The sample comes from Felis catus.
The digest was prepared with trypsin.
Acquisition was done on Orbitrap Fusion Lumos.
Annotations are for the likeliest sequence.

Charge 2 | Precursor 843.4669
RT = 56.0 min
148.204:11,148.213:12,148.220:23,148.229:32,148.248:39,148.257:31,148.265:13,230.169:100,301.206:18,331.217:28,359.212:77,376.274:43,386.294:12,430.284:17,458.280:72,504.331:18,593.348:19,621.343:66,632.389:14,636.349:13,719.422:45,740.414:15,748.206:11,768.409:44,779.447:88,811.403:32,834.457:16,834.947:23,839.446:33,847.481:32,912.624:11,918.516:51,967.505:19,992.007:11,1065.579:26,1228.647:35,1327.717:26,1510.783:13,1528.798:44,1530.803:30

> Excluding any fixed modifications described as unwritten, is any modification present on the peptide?
Yes; a TMT 6/10/11-plex tag on the N-terminus and a TMT 6/10/11-plex tag on K10.

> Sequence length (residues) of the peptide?
10 residues.

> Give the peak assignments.
376.274: y1 +K(+229.16)
504.331: y2 +Q
632.389: y3 +Q
719.422: y4 +S
847.481: y5 +Q
918.516: y6 +A
1065.579: y7 +F
1228.647: y8 +Y
1327.717: y9 +V
359.212: b1 +(+229.16)-E
458.280: b2 +V
621.343: b3 +Y
768.409: b4 +F
839.446: b5 +A
967.505: b6 +Q
331.217: a1
430.284: a2
593.348: a3
740.414: a4
834.457: p-H2O 2+
834.947: p-NH3 2+
230.169: cleaved tag

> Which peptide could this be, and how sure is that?
1. (+229.16)-EVYFAQSQQK(+229.16) (prob. 0.99)